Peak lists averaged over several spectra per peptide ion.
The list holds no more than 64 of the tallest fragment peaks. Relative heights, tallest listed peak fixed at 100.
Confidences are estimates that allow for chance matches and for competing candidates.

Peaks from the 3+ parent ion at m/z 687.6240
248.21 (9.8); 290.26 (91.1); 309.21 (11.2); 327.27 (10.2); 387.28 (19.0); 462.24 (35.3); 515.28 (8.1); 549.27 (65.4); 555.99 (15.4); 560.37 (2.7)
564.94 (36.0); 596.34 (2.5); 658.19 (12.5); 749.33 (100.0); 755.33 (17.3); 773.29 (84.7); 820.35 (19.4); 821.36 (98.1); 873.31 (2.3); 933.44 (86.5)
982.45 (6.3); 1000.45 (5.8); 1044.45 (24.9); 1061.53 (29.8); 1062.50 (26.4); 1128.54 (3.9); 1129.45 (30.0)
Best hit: GHC(cam)SESDVQQLAAESGDDR
Reliability: 99%
Not ruled out: none in contention
Mods: carbamidomethylation on C3; Theoretical neutral mass: 2059.8501 Da; Cleavages seen: 9 of 18; Stretches of unproven order: G1-S6, V8-Q9, A13-E14, G16-D17, D18-R19
Ion assignments:
248.21 (9.8) none; 290.26 (91.1) y2+; 309.21 (11.2) none; 327.27 (10.2) a3+; 387.28 (19.0) b7++ or y3-H2O+; 462.24 (35.3) y4+; 515.28 (8.1) none; 549.27 (65.4) y5+; 555.99 (15.4) b10-H2O++; 560.37 (2.7) none
564.94 (36.0) b10++; 596.34 (2.5) none; 658.19 (12.5) b6+; 749.33 (100.0) y7+; 755.33 (17.3) b7-H2O+; 773.29 (84.7) b7+; 820.35 (19.4) y8+; 821.36 (98.1) none; 873.31 (2.3) none; 933.44 (86.5) y9+
982.45 (6.3) b9-H2O+; 1000.45 (5.8) b9+; 1044.45 (24.9) y10-NH3+; 1061.53 (29.8) y10+; 1062.50 (26.4) none; 1128.54 (3.9) b10+; 1129.45 (30.0) none

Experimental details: Organism(s): Escherichia coli. Peptide fragmentation: HCD. Fragments were measured at unit resolution, so match them within 0.5 m/z.